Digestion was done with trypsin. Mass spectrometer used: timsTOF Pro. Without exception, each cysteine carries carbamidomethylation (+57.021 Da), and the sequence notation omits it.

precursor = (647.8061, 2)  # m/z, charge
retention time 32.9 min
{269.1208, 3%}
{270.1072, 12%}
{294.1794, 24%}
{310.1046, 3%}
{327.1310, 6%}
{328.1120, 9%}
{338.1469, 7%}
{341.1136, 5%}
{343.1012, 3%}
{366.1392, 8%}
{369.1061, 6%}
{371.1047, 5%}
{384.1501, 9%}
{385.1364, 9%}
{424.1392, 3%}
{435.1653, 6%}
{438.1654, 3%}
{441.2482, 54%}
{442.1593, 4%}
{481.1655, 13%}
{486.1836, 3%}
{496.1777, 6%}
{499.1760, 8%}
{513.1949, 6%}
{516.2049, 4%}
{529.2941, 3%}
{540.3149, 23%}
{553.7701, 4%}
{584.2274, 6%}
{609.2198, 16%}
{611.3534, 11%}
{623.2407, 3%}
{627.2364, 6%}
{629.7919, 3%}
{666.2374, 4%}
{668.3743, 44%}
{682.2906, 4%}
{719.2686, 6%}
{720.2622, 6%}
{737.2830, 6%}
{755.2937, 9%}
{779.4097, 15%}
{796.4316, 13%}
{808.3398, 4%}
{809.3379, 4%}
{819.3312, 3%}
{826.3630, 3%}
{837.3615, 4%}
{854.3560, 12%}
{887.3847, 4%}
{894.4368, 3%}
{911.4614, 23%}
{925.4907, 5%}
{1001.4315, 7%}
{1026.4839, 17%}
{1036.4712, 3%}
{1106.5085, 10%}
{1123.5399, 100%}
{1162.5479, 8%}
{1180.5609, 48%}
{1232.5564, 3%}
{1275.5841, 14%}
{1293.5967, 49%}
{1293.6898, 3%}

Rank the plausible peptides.
1. GGGPDDQGAVFFK, very strong, 99%

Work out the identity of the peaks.
1123.54,y_10
441.25,y_3
1180.56,y_11
668.37,y_6
294.18,y_2
911.46,y_8
540.31,y_4
1026.48,y_9
609.22,b_7-H2O
779.41,y_7-NH3
481.17,b_6-H2O
796.43,y_7
270.11,int. GPD
854.36,b_10
611.35,y_5
1106.51,y_10-NH3
384.15,b_5
385.14,int. GPDD
755.29,b_9
328.11,int. PDD
1162.55,y_11-H2O
366.14,b_5-H2O
499.18,b_6
1001.43,b_11
627.24,b_7
737.28,b_9-H2O
327.13,int. GGPD
584.23,int. PDDQGA
513.19,int. PDDQG
894.44,y_8-NH3
269.12,b_4
826.36,a_10